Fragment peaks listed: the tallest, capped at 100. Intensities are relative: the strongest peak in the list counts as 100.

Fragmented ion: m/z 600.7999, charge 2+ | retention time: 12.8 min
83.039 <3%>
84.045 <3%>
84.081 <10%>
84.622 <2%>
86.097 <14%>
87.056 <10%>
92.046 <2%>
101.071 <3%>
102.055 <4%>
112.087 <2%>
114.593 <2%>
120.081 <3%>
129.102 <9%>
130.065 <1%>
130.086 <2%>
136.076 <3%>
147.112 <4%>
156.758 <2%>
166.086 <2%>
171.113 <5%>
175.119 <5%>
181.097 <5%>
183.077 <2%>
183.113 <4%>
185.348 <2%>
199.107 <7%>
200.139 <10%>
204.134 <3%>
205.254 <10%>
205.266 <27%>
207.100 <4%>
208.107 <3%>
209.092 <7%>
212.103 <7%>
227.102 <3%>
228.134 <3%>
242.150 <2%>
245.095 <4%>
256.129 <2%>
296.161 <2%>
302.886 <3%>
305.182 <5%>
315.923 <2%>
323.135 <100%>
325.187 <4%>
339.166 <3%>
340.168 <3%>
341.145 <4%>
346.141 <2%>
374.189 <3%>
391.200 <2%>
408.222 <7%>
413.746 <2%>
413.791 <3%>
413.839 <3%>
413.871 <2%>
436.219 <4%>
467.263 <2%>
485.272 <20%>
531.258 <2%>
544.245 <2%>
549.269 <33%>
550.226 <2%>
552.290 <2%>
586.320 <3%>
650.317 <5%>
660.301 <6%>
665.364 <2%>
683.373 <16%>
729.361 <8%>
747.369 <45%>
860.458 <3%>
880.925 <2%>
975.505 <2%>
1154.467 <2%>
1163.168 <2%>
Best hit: EPNLPTPM[+15.9949]TGK (secure)
Mods: oxidation on M8
Formula: C51H85N13O18S
Monoisotopic mass: 1199.5856 Da
Intensity explained: 71%
Backbone bonds with an ion: 8 of 10
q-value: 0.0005
Protein's organism: Mus musculus
Precursor neutral mass: 1199.585 Da
Stretches of unproven order: E1-P2, P7-M8
Marked peaks: 84.045 = immonium E-H2O | 84.081 = immonium K-NH3 | 86.097 = immonium L/I | 87.056 = immonium N | 102.055 = a1 | 129.102 = y1-H2O | 130.086 = y1-NH3 | 147.112 = y1 | 199.107 = a2 | 200.139 = int. NL-CO | 204.134 = y2 | 209.092 = b2-H2O | 212.103 = int. PN | 227.102 = b2 | 228.134 = int. NL | 245.095 = int. PM[+15.9949] | 296.161 = int. PTP | 305.182 = y3 | 323.135 = b3-H2O | 325.187 = int. PNL | 341.145 = b3 | 346.141 = int. TPM[+15.9949] | 374.189 = y7++ | 436.219 = b4-H2O | 485.272 = y5-CH4SO | 531.258 = y5-H2O | 544.245 = int. PTPM[+15.9949]T | 549.269 = y5 | 586.320 = y6-CH4SO | 650.317 = y6 | 683.373 = y7-CH4SO | 729.361 = y7-H2O | 747.369 = y7 | 860.458 = y8

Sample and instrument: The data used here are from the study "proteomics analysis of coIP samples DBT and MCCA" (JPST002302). Sample origin: Mus musculus. The proteins underwent trypsin digestion. Tandem mass spectra were obtained on Q Exactive by means of HCD fragmentation.